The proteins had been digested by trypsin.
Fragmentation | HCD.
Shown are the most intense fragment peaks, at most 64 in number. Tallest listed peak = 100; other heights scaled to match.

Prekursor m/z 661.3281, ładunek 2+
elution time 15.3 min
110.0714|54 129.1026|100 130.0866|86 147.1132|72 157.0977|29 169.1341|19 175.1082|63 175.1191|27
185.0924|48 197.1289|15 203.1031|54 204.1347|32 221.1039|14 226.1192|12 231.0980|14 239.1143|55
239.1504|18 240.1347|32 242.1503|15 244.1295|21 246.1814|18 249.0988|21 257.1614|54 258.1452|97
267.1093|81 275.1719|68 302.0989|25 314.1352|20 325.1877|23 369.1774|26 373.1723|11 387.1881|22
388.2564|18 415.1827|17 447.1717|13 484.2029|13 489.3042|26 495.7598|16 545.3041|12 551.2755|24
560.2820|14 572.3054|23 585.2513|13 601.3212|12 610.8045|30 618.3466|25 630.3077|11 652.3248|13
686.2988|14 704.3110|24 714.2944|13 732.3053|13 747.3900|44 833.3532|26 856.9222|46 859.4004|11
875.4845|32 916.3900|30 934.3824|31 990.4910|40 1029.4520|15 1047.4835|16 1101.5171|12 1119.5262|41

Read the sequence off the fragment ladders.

The neutral mass calculated from the precursor m/z 661.3281 and charge 2+ is 1320.642 Da.

y-ion ladder, read starting at the C-terminus, from H2O plus a proton (19.018):
y1 147.1132: +128.0954 = K
y2 275.1719: +128.0587 = Q
y3 388.2564: +113.0845 = L/I
y4 489.3042: +101.0478 = T
y5 618.3466: +129.0424 = E
y6 747.3900: +129.0434 = E
y7 875.4845: +128.0945 = K
Between the last y ion and the whole peptide (MH+): 446.16 = residues left unassigned

b ions, from the N-terminus, starting at a proton (1.007):
b2 203.1031: +202.0958 = tentatively A + M, or T + T, order unknown
b4 447.1717: +244.0686 = tentatively D + E, or M(+15.99) + P, order unknown
b6 704.3110: +257.1393 = tentatively E + K, or R + T, order unknown
b7 833.3532: +129.0422 = E
b9 1047.4835: +214.1303 = tentatively L/I + T, order unknown
Last b ion to MH+ minus water: 256.15 = tentatively K + Q, order unknown

So far the sequence reads [202.0958 Da][244.0686 Da]KEETLQK, with masses in place of the unread parts. L is written for L/I.

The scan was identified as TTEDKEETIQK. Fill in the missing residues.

202.0958: TT, 202.095 by calculation
244.0686: ED, 244.070 by calculation
Whole peptide: calculated 1320.641 Da, measured 1320.642.

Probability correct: 99%
Fragment ions: 129.1026 y1-H2O, 130.0866 y1-NH3, 147.1132 y1, 175.1082 a2, 185.0924 b2-H2O, 203.1031 b2, 231.0980 int(TE), 242.1503 int(IQ), 244.1295 int(DK), 257.1614 y2-H2O, 258.1452 y2-NH3, 275.1719 y2, 314.1352 b3-H2O, 369.1774 int(KEE-H2O), 373.1723 int(EDK), 387.1881 int(KEE), 388.2564 y3, 447.1717 b4, 489.3042 y4, 495.7598 y8^2+, 551.2755 y9-H2O^2+, 560.2820 y9^2+, 601.3212 y5-NH3, 610.8045 y10^2+, 618.3466 y5, 652.3248 precursor-H2O^2+, 686.2988 b6-H2O, 704.3110 b6, 747.3900 y6, 833.3532 b7, 875.4845 y7, 916.3900 b8-H2O, 1047.4835 b9